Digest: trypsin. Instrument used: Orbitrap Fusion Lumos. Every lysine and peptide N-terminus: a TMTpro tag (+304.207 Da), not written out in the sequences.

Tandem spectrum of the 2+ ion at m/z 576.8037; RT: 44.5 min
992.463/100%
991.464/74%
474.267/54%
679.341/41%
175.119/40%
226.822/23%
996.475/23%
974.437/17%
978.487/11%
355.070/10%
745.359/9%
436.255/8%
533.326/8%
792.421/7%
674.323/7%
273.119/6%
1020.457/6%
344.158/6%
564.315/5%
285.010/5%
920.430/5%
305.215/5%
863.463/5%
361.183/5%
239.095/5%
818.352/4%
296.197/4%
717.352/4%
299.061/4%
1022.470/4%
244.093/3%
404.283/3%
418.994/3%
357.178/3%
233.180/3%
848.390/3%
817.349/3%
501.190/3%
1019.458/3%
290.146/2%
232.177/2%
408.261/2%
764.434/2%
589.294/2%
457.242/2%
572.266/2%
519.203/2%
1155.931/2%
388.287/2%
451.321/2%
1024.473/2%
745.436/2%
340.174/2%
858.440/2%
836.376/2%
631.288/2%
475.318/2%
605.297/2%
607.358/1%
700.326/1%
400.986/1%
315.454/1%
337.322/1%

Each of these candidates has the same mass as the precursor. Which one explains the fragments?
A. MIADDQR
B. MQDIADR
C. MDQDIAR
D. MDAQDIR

B: MQDIADR. Matched ions (b and y): 4 for A, 12 for B, 6 for C and 4 for D.

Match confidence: 0.90
Not ruled out: MQDLADR (0.05)
What each peak is for the leading candidate: y4 474.267; b3 679.341; y1 175.119; b6 978.487; b1 436.255; b4 792.421; y2-NH3 273.119; y3-NH3 344.158; b2 564.315; whole tag 305.215; b5 863.463; y3 361.183; y6 717.352; int. QDI 357.178; y2 290.146; a1 408.261; a4 764.434; y5 589.294; y4-NH3 457.242; y5-NH3 572.266; y6-NH3 700.326